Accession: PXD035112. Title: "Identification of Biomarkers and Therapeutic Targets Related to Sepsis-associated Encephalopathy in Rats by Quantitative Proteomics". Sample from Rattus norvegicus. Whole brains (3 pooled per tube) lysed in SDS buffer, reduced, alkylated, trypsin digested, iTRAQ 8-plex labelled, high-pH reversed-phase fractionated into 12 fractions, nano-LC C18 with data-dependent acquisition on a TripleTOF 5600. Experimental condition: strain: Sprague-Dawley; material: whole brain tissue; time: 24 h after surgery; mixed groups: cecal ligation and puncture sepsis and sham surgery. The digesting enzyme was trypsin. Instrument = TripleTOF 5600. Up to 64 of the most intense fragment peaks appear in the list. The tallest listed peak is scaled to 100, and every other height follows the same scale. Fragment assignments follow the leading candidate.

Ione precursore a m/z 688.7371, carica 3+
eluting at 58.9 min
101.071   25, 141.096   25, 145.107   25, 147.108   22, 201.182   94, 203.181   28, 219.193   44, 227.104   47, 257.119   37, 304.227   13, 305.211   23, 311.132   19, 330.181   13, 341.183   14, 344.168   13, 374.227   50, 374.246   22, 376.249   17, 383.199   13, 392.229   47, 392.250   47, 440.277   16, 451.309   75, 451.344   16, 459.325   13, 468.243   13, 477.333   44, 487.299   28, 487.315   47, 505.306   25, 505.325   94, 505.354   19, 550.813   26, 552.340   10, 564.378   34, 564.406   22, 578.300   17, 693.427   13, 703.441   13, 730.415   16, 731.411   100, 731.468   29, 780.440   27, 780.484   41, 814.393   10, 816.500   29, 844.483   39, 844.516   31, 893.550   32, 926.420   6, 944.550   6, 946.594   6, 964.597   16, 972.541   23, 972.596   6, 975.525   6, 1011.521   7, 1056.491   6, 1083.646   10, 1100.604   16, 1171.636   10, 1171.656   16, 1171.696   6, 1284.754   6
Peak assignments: 564.406 y2 | 780.484 y4 | 893.550 y5 | 964.597 y6 | 780.440 y11(2+) | 392.250 b1 | 505.325 b2 | 731.411 b4 | 844.516 b5 | 1100.604 b7 | 1171.656 b8 | 1284.754 b9 | 946.594 y6-H2O | 487.315 b2-H2O | 477.333 a2 | 468.243 internal PELQ | 101.071 imm Q | 305.211 whole tag
Putative IDs:
#1 [+304.2054]-SLPELQQALSELK[+304.2054] | 0.99
Modified residues: an iTRAQ 8-plex tag on the N-terminus and an iTRAQ 8-plex tag on K13
Formula: C78[13C]14H158N22[15N]2O28
Calculated monoisotopic mass: 2063.2088 Da
Precursor mass error: -9.3 ppm
Bonds covered: 8 of 12
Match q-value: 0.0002
From protein: NAD(+) hydrolase SARM1 (Sarm1, D3ZUM2)
Species: Rattus norvegicus
Precursor neutral mass: 2063.189 Da
Residues the ladder does not order: P3-E4, S10-E11, L12-K13